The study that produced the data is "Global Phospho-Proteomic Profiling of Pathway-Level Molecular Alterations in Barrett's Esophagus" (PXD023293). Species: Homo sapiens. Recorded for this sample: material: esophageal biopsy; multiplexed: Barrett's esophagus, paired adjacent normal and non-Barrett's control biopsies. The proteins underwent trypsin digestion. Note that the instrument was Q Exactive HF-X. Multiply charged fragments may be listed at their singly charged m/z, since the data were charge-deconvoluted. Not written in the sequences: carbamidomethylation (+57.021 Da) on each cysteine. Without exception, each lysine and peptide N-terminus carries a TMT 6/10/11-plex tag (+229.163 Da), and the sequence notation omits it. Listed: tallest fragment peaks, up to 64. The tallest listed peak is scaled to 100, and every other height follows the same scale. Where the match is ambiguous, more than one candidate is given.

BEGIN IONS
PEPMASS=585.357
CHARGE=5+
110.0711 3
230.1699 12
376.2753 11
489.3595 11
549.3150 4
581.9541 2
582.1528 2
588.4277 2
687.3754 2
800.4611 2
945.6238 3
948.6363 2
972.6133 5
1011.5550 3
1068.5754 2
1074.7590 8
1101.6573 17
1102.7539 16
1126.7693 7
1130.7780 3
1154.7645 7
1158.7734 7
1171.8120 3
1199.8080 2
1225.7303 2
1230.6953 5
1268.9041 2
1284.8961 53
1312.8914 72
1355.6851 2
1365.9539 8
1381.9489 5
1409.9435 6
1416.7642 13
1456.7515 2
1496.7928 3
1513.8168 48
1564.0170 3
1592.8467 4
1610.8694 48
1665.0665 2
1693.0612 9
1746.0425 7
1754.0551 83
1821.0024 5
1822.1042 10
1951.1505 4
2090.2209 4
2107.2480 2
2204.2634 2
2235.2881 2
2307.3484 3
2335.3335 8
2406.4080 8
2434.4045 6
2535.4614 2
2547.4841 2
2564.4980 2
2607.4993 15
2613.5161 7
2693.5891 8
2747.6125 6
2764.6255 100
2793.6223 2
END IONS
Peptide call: TKGKPLPPGEEERNNVLK
Estimated confidence: 99%
PTMs: only the fixed ones
Calculated monoisotopic mass: 2921.7474 Da
Backbone bonds with an ion: 14 of 17
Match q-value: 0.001
Protein's organism: Homo sapiens
Order not fixed by the main ion series: T1-K2, G3-K4
Matched peaks:
- 230.1699: tag ion
- 376.2753: y1
- 489.3595: y2
- 581.9541: parent-NH3^5
- 582.1528: parent-NH3^5 isotope
- 588.4277: y3
- 972.6133: y6
- 1074.7590: a4
- 1101.6573: y7
- 1102.7539: b4
- 1171.8120: a5
- 1199.8080: b5
- 1230.6953: y8
- 1284.8961: a6
- 1312.8914: b6
- 1381.9489: a7
- 1409.9435: b7
- 1416.7642: y10
- 1496.7928: y11-NH3
- 1513.8168: y11
- 1564.0170: b9
- 1592.8467: y12-H2O
- 1610.8694: y12
- 1665.0665: a10
- 1693.0612: b10
- 1821.0024: y14
- 1822.1042: b11
- 1951.1505: b12
- 2090.2209: b13-NH3
- 2107.2480: b13
- 2204.2634: b14-NH3
- 2235.2881: y16
- 2307.3484: a15
- 2335.3335: b15
- 2406.4080: a16
- 2434.4045: b16
- 2547.4841: b17